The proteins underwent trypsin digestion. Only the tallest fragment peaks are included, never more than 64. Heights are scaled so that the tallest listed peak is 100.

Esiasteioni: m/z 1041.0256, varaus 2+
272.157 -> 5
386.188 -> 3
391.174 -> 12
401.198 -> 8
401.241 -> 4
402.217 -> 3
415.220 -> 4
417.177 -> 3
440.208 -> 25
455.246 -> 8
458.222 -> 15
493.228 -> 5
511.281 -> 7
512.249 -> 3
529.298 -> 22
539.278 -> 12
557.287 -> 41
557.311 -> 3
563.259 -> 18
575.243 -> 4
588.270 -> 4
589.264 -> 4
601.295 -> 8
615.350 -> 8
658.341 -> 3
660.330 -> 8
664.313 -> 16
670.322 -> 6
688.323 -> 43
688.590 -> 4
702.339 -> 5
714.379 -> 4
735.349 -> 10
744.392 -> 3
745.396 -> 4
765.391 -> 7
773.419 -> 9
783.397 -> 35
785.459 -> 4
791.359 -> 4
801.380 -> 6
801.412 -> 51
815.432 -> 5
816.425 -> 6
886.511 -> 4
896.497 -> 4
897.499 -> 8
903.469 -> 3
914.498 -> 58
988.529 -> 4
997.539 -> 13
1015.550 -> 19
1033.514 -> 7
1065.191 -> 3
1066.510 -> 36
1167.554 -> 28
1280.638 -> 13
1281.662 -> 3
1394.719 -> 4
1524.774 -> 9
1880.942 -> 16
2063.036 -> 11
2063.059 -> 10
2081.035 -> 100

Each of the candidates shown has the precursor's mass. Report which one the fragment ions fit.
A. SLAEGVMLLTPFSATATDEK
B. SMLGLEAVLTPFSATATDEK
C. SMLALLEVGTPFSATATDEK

It's A: SLAEGVMLLTPFSATATDEK. b and y ions matched to peaks: 16 for A, 10 for B and 8 for C.

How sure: 99%
Explained peaks:
| m/z | ion |
|---|---|
| 272.157 | b3 |
| 401.198 | b4 |
| 417.177 | int(EGVM) |
| 440.208 | b5-H2O |
| 458.222 | b5 |
| 529.298 | a6 |
| 539.278 | b6-H2O |
| 557.287 | b6 |
| 563.259 | y5 |
| 664.313 | y6 |
| 670.322 | b7-H2O |
| 688.323 | b7 |
| 735.349 | y7 |
| 773.419 | a8 |
| 783.397 | b8-H2O |
| 801.412 | b8 |
| 896.497 | b9-H2O |
| 914.498 | b9 |
| 997.539 | b10-H2O |
| 1015.550 | b10 |
| 1066.510 | y10 |
| 1167.554 | y11 |
| 1280.638 | y12 |
| 1524.774 | y14 |
| 1880.942 | y18 |
| 2081.035 | prec |